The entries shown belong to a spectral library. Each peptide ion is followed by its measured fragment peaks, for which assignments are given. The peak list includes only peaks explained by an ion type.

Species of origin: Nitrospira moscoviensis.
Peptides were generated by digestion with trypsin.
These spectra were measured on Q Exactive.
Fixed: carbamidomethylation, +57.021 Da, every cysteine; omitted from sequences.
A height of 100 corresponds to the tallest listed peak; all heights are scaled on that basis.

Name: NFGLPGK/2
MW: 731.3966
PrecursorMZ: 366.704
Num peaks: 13
70.066 17 immonium P
84.081 25 immonium K-NH3
86.096 40 immonium L/I
87.055 21 a1
120.080 59 immonium F
129.102 24 y1-H2O
130.086 13 y1-NH3
147.112 30 y1
204.134 17 y2
234.123 40 a2
283.174 8 y3-H2O
301.186 100 y3
471.289 8 y5
Match confidence: 0.95